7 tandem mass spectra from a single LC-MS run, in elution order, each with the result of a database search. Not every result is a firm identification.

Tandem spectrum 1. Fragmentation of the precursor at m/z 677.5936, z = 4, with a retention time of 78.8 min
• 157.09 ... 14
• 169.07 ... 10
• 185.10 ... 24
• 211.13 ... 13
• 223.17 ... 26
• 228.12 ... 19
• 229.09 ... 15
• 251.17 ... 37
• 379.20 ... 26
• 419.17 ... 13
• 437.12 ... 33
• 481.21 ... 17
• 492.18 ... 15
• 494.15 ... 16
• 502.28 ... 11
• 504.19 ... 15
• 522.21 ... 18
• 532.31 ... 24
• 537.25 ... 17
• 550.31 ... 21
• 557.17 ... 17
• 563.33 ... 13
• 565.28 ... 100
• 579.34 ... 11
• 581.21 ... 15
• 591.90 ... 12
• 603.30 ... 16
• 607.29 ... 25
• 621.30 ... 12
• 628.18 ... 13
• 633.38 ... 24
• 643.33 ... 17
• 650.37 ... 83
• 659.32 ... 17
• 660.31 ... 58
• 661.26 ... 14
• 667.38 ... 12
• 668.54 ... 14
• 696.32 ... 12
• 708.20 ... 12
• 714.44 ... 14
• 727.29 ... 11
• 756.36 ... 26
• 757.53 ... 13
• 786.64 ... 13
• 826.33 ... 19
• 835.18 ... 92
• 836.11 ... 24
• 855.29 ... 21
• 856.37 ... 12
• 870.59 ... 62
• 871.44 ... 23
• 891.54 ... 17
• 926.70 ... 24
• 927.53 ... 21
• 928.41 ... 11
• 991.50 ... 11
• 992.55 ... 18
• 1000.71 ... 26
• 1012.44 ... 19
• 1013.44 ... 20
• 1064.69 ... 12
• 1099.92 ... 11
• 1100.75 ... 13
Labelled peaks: no assignments
Candidate: not identified
Observed mass: 2706.345 Da

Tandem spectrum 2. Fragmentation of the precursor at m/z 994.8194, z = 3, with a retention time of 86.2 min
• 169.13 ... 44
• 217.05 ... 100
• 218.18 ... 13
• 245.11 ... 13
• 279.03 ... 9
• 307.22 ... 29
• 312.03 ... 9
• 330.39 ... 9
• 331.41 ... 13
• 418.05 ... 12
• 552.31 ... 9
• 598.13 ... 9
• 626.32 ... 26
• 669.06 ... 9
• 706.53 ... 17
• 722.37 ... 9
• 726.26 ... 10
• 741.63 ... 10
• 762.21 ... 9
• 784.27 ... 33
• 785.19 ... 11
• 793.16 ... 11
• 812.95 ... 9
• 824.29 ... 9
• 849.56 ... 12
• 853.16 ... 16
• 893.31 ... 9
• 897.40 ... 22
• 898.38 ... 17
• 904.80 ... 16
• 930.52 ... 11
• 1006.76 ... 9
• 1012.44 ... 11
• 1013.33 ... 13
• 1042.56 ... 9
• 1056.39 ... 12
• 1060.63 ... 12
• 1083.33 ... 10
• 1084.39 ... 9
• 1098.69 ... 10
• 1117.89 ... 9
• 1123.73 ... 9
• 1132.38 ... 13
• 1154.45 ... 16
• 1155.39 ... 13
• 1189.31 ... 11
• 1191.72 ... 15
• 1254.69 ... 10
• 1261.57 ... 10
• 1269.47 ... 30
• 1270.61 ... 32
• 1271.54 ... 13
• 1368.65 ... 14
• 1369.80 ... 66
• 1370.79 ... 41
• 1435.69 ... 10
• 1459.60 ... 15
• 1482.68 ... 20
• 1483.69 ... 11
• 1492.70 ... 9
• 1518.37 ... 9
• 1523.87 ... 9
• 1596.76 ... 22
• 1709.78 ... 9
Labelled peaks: y2 (307.22) | y4 (598.13) | y6 (784.27) | y7 (897.40) | y8 (1012.44) | y9 (1083.33) | y10 (1154.45) | y11 (1269.47) | y13 (1482.68) | y22(2+) (1261.57) | b2 (245.11) | b6 (722.37) | b14-NH3 (1596.76) | a2 (217.05) | b13-H2O(2+) or y13(2+) (741.63) | y12 or b12-H2O (1368.65) | y6 13C (785.19) | y9 13C (1084.39) | y10 13C (1155.39) | y13 13C (1483.69)
Candidate: IMSENFLTSIHILNVDAADIGEYQC(cam)K via the M+1 peak
Confidence in the match: weak, 50%
Could also be: IMSENFLTSIHILN(deam)VDAADIGEYQC(cam)K (very weak, 35%); anything else (very weak, 15%)
Protein match: Titin (TTN, Q8WZ42)
Observed mass: 2981.436 Da (M+1 peak)

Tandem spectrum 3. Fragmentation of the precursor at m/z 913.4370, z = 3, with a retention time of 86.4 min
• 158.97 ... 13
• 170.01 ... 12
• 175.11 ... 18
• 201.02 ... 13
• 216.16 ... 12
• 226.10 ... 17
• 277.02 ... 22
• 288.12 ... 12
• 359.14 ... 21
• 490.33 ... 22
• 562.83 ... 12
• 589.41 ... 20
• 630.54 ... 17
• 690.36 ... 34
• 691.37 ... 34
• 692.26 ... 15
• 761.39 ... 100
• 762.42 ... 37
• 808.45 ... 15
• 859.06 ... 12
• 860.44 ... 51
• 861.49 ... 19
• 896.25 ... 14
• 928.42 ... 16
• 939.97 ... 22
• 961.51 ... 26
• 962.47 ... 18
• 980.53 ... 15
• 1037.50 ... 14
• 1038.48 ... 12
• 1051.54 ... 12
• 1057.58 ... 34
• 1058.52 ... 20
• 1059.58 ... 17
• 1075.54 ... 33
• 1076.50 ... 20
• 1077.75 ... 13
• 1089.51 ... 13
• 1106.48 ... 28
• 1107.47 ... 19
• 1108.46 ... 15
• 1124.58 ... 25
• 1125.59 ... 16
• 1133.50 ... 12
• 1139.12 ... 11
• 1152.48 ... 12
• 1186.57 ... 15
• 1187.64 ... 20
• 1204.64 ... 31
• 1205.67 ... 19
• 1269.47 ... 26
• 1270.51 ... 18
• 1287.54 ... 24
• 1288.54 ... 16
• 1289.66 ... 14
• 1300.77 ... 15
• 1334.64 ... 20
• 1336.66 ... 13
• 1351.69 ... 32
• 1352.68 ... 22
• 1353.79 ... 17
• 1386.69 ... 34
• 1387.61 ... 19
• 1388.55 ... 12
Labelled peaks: y1 (175.11) | y2 (288.12) | y3 (359.14) | y4 (490.33) | y5 (589.41) | y6 (690.36) | y7 (761.39) | y8 (860.44) | y9 (961.51) | y10 (1075.54) | y11 (1204.64) | y12 (1351.69) | y23(3+) (859.06) | b5 (691.37) | b9 (1037.50) | b10(2+) (562.83) | b11 (1287.54) | b12 (1386.69) | y10-H2O (1057.58) | y11-H2O (1186.57) | y11-NH3 (1187.64) | b10-H2O (1106.48) | b11-H2O (1269.47) | b10 or b20(2+) (1124.58) | b5 13C (692.26) | y7 13C (762.42) | y8 13C (861.49) | y9 13C (962.47) | y10-H2O 13C (1058.52) | y10 13C (1076.50) | y11 13C (1205.67) | b11 13C (1288.54) | y12 13C (1352.68) | b12 13C (1387.61)
Candidate: YNYHLDSSGSYVFENTVATVMALR via the M+1 peak
Confidence in the match: strong, 85%
Could also be: anything else (very weak, 15%)
Protein match: Alanine--tRNA ligase, cytoplasmic (AARS1, P49588)
Observed mass: 2737.289 Da (M+1 peak)
Residues whose order the peaks leave open: N2-L5, D6-G9

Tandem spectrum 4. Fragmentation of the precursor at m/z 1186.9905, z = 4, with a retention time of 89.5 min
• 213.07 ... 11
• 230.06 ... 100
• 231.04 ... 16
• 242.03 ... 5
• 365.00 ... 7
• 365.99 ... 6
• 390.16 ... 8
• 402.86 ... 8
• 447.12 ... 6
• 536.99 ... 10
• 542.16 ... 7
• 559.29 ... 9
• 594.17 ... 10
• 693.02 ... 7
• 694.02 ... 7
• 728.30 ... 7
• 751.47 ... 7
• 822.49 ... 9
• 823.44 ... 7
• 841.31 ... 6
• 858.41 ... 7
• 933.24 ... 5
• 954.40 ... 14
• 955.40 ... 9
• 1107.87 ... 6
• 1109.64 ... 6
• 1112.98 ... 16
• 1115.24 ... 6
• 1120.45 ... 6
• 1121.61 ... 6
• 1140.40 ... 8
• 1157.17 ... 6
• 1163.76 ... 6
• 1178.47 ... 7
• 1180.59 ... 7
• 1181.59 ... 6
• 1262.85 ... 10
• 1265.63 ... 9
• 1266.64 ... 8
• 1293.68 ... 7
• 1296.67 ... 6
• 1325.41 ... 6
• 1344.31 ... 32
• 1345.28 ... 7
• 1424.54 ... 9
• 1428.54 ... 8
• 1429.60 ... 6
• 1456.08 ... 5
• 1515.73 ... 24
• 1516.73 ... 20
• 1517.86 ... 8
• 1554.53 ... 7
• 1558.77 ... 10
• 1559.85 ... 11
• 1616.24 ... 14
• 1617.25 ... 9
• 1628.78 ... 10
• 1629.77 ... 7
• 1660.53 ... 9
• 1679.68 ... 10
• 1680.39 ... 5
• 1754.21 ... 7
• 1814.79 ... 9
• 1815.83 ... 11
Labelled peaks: y2 (230.06) | y3 (390.16) | y4 (447.12) | y5 (594.17) | y14 (1515.73) | y15 (1628.78) | y22(2+) (1265.63) | y28(2+) (1660.53) | b7 (954.40) | b9 (1180.59) | b11 (1424.54) | b17(2+) (1107.87) | b24(2+) (1558.77) | y2-NH3 (213.07) | b7 13C (955.40) | b9 13C (1181.59) | y14 13C (1516.73) | y15 13C (1629.77)
Candidate: DTWVEHWPEEDEC(cam)QDEENQKQC(cam)QDLGAFTESMVVFGC(cam)PN via the M+1 peak
Confidence in the match: strong, 85%
Could also be: anything else (very weak, 15%)
Protein match: Complement C3 (C3, P01024)
Observed mass: 4743.933 Da (M+1 peak)
Residues whose order the peaks leave open: D1-W7, P8-E9, E10-D11, E12-E17, N18-D24, G26-V34, P38-N39

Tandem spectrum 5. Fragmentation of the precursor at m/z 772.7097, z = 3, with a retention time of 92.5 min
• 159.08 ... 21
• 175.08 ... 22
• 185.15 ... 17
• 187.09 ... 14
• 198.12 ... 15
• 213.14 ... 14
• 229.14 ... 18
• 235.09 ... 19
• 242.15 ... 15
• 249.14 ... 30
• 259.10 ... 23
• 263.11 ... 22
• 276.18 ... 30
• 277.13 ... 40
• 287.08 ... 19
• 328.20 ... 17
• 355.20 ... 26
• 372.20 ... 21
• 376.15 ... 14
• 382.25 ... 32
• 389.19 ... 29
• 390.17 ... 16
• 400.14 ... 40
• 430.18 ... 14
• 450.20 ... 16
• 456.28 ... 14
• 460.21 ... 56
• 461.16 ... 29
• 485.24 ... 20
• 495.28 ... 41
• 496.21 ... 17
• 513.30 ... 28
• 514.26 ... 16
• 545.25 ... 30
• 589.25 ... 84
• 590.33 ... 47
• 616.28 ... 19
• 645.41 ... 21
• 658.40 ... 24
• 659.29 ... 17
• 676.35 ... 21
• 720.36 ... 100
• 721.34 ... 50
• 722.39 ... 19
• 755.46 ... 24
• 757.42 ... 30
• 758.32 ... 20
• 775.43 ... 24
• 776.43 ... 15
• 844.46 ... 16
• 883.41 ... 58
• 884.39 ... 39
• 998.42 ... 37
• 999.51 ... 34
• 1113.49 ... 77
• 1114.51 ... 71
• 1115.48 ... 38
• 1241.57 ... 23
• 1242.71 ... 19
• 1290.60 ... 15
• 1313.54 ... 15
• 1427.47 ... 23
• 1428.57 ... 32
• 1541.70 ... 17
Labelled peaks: y1 (175.08) | y2 (276.18) | y3 (389.19) | y4 (460.21) | y5 (589.25) | y6 (720.36) | y7 (883.41) | y8 (998.42) | y9 (1113.49) | y11 (1313.54) | y12 (1428.57) | y13 (1541.70) | b2 (159.08) | b4 (287.08) | b5 (400.14) | b6 (513.30) | b7 (676.35) | b8 (775.43) | b3-H2O (198.12) | b5-H2O (382.25) | b6-H2O (495.28) | b7-H2O (658.40) | b8-H2O (757.42) | a6 (485.24) | y2-NH3 or a4 (259.10) | y3-NH3 or a5 (372.20) | b6-H2O 13C (496.21) | y6 13C (721.34) | b8 13C (776.43) | y7 13C (884.39)
Candidate: GTGALIYVIDAQ(deam)DDYMEALTR
Confidence in the match: strong, 90%
Could also be: none
Protein match: Ras-related GTP-binding protein C (RRAGC, Q9HB90)
Observed mass: 2315.107 Da
Residues whose order the peaks leave open: G1-T2, G3-A4, A11-Q12

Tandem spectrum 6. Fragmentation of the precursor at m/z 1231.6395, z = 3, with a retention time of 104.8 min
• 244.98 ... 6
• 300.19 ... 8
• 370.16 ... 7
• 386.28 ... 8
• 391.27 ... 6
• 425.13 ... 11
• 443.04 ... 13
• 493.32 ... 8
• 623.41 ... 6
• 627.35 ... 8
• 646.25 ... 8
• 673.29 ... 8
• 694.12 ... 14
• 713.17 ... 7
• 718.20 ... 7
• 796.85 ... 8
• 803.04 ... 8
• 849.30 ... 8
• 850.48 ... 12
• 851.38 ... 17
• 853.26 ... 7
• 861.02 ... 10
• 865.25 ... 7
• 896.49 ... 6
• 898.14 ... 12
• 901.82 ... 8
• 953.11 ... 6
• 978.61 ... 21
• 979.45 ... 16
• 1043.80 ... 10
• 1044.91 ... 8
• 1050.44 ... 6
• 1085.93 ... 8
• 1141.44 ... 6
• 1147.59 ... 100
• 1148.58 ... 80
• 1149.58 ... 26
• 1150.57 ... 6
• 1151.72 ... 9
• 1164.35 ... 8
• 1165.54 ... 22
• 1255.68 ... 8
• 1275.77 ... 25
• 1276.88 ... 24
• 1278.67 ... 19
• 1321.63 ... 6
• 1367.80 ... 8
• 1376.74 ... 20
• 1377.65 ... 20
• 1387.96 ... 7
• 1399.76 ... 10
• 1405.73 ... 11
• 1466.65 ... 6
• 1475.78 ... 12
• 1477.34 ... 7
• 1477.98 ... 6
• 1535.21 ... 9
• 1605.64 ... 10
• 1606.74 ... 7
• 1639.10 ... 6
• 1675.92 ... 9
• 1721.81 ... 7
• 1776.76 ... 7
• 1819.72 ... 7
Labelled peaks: y8 (850.48) | y10 (1050.44) | y11 (1147.59) | y12 (1275.77) | y13 (1376.74) | y14 (1475.78) | y16 (1675.92) | b4 (493.32) | b7(2+) (425.13) | b11 (1405.73) | b23(2+) (1321.63) | y24-H2O(2+) (1255.68) | b31-H2O(2+) (1721.81) | b13(2+) or y15(2+) (803.04) | y11 13C (1148.58) | y12 13C (1276.88) | y13 13C (1377.65)
Candidate: LIHEQDLEWLQQADVVVAEVTQPSLGVGYELGR via the M+1 peak
Confidence in the match: moderate, 65%
Could also be: LIHEQDLEWLQQ(deam)ADVVVAEVTQPSLGVGYELGR (very weak, 10%); LIHEQ(deam)DLEWLQQADVVVAEVTQPSLGVGYELGR (very weak, 5%); anything else (very weak, 20%)
Protein match: 5-hydroxymethyl-dUMP N-hydrolase (DNPH1, O43598)
Observed mass: 3691.897 Da (M+1 peak)

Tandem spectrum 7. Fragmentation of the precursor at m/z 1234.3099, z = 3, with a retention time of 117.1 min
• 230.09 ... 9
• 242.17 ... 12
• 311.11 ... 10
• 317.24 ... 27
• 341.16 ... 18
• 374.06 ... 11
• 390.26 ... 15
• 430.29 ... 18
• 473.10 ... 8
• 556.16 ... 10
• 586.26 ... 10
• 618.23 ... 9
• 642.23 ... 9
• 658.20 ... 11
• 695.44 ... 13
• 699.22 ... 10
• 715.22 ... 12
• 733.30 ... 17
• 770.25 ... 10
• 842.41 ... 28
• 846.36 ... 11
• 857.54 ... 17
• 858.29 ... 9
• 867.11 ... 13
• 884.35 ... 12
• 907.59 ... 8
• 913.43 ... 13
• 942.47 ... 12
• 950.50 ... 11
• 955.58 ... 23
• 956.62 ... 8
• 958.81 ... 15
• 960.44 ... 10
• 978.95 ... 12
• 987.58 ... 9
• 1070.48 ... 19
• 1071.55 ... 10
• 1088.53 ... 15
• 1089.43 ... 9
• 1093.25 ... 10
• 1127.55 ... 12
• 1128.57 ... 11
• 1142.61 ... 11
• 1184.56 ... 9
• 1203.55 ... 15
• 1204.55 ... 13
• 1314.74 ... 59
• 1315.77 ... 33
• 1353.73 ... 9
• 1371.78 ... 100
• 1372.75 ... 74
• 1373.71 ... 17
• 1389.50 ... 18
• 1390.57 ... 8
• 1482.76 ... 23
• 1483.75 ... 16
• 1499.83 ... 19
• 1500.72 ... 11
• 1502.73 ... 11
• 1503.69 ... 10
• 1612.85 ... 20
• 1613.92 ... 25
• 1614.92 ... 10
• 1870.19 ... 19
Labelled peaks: y3 (317.24) | y4 (430.29) | y8 (842.41) | y9 (955.58) | y10 (1070.48) | y12 (1314.74) | y13 (1371.78) | y14 (1499.83) | y15 (1612.85) | b12 (1389.50) | b12(2+) (695.44) | b13 (1502.73) | y2-H2O (242.17) | y14-NH3 (1482.76) | b5-NH3 (586.26) | b8-NH3 (960.44) | b18-H2O(2+) (978.95) | b22-H2O(2+) (1184.56) | y9 13C (956.62) | y10 13C (1071.55) | y13 13C (1372.75) | b12 13C (1390.57) | y14 13C (1500.72) | b13 13C (1503.69)
Candidate: FDPQDMDKNLNAIQTVSGILQGPFDLGNQLLGLK via the M+1 peak
Confidence in the match: strong, 90%
Could also be: none
Protein match: Protein unc-45 homolog B (UNC45B, Q8IWX7)
Observed mass: 3699.908 Da (M+1 peak)
Residues whose order the peaks leave open: F1-A12, Q14-I19, P23-F24, G27-L30, G32-K34

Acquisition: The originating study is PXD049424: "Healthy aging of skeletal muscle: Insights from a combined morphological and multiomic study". The sample material stems from Homo sapiens. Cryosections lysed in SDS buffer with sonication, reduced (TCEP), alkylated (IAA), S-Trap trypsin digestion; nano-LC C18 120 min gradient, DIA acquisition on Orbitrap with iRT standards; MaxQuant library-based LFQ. Recorded for this sample: material: skeletal muscle biopsy; clinical group: healthy (no neuromuscular disorder); extract: whole tissue protein lysate, tryptic digest. Cleaved with trypsin. Fragmentation by HCD; spectra measured on Orbitrap Fusion Lumos. Fragment masses are of low resolution, good to about 0.5 m/z.